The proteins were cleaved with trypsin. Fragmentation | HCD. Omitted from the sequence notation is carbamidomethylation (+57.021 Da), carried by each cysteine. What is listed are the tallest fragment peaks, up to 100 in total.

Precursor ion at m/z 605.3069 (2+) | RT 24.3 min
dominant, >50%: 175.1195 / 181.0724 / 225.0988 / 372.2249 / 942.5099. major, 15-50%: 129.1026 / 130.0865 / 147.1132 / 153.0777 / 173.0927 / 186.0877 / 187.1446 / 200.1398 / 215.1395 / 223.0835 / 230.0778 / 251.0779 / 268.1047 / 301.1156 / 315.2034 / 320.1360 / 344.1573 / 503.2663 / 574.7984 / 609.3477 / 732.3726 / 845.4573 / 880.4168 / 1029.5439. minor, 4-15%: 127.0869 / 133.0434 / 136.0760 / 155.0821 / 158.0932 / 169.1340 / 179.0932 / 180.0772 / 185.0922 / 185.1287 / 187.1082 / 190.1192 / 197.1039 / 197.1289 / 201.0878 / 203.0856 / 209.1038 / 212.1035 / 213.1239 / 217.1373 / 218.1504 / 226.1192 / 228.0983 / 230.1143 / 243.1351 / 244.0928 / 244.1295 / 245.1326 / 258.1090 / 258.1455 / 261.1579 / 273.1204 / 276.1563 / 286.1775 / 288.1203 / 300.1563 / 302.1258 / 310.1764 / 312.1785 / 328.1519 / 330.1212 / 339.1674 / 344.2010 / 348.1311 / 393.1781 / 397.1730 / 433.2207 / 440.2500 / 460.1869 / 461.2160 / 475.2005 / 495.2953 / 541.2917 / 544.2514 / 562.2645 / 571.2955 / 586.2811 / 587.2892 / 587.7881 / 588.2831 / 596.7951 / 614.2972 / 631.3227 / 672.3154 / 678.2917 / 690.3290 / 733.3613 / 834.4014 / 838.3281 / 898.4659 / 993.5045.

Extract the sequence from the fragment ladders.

The 2+ precursor at m/z 605.3069 corresponds to a neutral mass of 1208.599 Da.

y series, read from the C-terminus, beginning at water plus a proton (19.018):
y1 147.1132: +128.0954 = K
y2 218.1504: +71.0372 = A
y3 315.2034: +97.0530 = P
y4 372.2249: +57.0215 = G
y5 503.2663: +131.0414 = M
y6 631.3227: +128.0564 = Q
y7 732.3726: +101.0499 = T
y8 845.4573: +113.0847 = L/I
y9 942.5099: +97.0526 = P
y10 1029.5439: +87.0340 = S
Step from the final y ion to the whole peptide (MH+): 180.06 = H with the terminal +43.01

Starting from a proton (1.007), the b series reads from the N-terminus:
b1 181.0724: +180.0651 = H with the terminal +43.01
b2 268.1047: +87.0323 = S

The peptide (carb)-HSPLTQMGPAK is the match, with a theoretical mass of 1208.597 Da. Note that the steps do not separate L from I.

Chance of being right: 0.99
Fragment annotation: 942.51 -> y9; 181.07 -> b1; 372.22 -> y4; 153.08 -> a1; 129.10 -> y1-H2O; 732.37 -> y7; 503.27 -> y5; 147.11 -> y1; 1029.54 -> y10; 268.10 -> b2; 315.20 -> y3; 130.09 -> y1-NH3; 845.46 -> y8; 200.14 -> y2-H2O; 631.32 -> y6; 440.25 -> int(PLTQ); 614.30 -> y6-NH3; 218.15 -> y2; 596.80 -> precursor-NH3(2+); 571.30 -> int(PLTQM); 226.12 -> int(GPA); 690.33 -> b6-NH3